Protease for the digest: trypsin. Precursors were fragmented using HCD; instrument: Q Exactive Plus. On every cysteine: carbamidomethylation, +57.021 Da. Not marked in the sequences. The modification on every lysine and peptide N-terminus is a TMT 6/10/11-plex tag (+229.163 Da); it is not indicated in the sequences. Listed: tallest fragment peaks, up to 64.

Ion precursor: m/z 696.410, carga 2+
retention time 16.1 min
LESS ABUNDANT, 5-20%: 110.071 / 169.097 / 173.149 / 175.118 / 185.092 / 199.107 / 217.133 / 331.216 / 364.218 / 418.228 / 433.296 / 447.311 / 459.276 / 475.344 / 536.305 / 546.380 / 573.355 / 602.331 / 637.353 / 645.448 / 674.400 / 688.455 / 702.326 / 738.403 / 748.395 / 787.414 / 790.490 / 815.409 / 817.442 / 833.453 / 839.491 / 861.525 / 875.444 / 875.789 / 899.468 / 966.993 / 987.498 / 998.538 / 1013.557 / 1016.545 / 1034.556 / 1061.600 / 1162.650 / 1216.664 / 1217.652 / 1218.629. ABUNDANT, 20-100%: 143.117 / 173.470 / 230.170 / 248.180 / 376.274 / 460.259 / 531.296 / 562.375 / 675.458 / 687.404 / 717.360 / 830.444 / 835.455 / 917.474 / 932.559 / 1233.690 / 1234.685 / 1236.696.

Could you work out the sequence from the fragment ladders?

Precursor at m/z 696.410 and 2+, hence neutral mass 1390.805 Da.

The y ions, taken from the C-terminus, build up from water plus a proton (19.018):
y1 376.274: +357.256 = K(+229.16)
y2 475.344: +99.070 = V
y3 562.375: +87.031 = S
y4 675.458: +113.083 = L/I
y5 790.490: +115.032 = D
y6 861.525: +71.035 = A
y7 932.559: +71.034 = A
y8 1061.600: +129.041 = E
Going from the last y ion to the whole peptide (MH+): 330.21 = T with the terminal +229.16

b series (read from the N-terminus; start 1.007, a proton):
b1 331.216: +330.209 = T with the terminal +229.16
b2 460.259: +129.043 = E
b3 531.296: +71.037 = A
b4 602.331: +71.035 = A
b5 717.360: +115.029 = D
b6 830.444: +113.084 = L/I
b7 917.474: +87.030 = S
b8 1016.545: +99.071 = V
From the last b ion up to MH+ less water: 357.26 = K(+229.16)

It matches TEAADISVK, which is 1390.807 Da by calculation. Caveat: nothing in these steps tells L from I.

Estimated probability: 0.99
Labelled peaks:
intact tag	230.170
b(1)	331.216
y(1)	376.274
b(2)	460.259
y(2)	475.344
b(3)	531.296
y(3)	562.375
b(4)	602.331
y(4)	675.458
precursor-18^2	687.404
b(5)	717.360
y(5)	790.490
b(6)	830.444
y(6)	861.525
b(7)-18	899.468
b(7)	917.474
y(7)	932.559
b(8)-18	998.538
b(8)	1016.545
y(8)	1061.600